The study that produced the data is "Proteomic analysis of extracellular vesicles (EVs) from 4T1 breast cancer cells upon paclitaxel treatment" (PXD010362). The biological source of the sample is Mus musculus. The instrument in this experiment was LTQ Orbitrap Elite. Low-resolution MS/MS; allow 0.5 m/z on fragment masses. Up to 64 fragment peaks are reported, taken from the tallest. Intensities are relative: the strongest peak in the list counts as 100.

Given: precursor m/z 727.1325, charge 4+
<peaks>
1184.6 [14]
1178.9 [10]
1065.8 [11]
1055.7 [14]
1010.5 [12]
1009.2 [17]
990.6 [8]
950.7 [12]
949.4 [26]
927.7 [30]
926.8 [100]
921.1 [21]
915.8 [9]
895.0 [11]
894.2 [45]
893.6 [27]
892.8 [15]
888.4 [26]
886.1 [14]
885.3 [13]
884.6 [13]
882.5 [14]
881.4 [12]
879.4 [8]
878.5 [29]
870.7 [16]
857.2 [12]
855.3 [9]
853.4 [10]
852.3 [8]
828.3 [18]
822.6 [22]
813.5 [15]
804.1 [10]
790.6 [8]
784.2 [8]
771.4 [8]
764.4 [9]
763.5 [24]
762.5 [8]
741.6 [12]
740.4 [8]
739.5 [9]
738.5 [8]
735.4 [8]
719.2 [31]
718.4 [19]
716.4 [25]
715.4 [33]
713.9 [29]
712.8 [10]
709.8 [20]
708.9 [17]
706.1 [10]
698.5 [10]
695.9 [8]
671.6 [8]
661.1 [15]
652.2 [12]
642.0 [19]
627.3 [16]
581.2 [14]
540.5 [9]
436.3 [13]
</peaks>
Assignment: none found
Measured neutral mass: 2904.501 Da